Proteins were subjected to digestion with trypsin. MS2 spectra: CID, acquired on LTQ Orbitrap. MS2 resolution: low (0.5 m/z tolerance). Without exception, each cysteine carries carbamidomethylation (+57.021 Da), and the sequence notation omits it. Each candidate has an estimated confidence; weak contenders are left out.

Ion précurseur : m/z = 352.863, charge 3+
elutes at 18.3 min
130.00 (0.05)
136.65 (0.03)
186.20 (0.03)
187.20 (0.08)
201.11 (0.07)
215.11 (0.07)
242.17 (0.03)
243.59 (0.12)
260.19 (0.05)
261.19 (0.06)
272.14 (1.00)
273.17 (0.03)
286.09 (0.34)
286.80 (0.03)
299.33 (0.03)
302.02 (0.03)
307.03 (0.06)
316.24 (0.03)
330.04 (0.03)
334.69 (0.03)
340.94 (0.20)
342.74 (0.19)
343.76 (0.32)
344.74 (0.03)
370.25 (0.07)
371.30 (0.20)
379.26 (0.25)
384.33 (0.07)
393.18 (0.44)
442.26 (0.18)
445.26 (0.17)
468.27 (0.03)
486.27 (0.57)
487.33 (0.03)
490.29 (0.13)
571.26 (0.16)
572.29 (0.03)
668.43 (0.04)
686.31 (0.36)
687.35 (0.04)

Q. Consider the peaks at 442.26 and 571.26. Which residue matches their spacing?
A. The residue mass of glutamate (E) is 129.04, which matches the gap of 129.00.

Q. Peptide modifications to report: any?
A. None to report.

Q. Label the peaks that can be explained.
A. 272.14 y2, 136.65 y2^2, 486.27 y4, 243.59 y4^2, 242.17 b2, 442.26 b4, 571.26 b5, 286.09 b5^2, 393.18 b7^2, 468.27 y4-H2O, 343.76 y6^2 or b6^2, 371.30 y3 or b3, 686.31 y6 or b6, 487.33 y4 iso1, 572.29 b5 iso1

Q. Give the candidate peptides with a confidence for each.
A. KIEAEDVPR [very high]

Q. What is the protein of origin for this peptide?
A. carboxypeptidase Taq (Tb11.02.0100, Q386R0), residues 374 to 382.